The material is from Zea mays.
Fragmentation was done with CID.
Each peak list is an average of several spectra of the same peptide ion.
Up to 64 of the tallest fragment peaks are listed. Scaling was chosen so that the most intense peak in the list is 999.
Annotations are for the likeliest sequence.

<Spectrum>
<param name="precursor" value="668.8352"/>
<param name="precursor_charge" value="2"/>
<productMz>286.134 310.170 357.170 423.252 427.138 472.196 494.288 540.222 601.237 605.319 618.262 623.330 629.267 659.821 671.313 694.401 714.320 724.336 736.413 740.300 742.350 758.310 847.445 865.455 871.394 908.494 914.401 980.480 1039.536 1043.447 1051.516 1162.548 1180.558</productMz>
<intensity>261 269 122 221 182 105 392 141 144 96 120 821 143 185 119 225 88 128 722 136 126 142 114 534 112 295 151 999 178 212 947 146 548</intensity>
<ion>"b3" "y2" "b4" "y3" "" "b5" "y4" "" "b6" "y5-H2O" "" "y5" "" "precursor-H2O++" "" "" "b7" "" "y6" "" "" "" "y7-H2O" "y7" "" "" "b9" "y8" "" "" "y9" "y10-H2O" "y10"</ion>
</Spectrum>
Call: GVEADEIEALYK (99%)
Mods: none; Molecular formula: C59H93N13O22; Calculated mass: 1335.6558 Da; Intensity explained: 75%; Bond coverage: 9 of 11; Residues the ladder does not order: G1-V2, Y11-K12